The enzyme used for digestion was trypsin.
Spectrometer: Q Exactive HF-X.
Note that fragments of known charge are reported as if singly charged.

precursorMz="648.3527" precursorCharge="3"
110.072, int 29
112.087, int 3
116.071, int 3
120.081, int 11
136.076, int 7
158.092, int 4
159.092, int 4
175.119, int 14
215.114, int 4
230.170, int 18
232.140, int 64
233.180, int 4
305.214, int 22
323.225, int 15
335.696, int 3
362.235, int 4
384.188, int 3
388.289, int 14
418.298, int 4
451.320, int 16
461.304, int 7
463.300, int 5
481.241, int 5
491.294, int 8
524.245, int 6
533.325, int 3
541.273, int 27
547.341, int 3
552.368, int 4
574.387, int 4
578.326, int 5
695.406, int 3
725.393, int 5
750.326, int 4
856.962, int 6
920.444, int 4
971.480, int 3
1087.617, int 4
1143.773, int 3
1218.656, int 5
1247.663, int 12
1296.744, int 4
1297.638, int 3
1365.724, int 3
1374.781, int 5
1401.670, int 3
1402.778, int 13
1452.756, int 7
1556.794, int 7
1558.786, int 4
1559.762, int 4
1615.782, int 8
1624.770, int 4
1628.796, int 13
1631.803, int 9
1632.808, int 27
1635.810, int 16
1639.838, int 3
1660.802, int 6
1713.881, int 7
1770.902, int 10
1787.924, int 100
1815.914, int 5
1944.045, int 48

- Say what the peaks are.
  175.119: y1 +R; 232.140: y2 +G; 541.273: y5 +PPD; 1087.617: y7 +NK[TMTpro]; 1218.656: y8 +M; 1365.724: y9 +F; 1452.756: y10 +S; 491.294: b1 +[TMTpro]-W; 578.326: b2 +S; 725.393: b3 +F; 1402.778: b6 +MNK[TMTpro]; 158.092: y1-NH3; 215.114: y2-NH3; 524.245: y5-NH3; 463.300: a1; 1374.781: a6; 112.087: R-NH3 immonium; 120.081: F immonium; 159.092: W immonium; 305.214: tag ion

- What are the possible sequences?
  [TMTpro]-WSFMNK[TMTpro]PPDGR
Confidence: very strong, 99%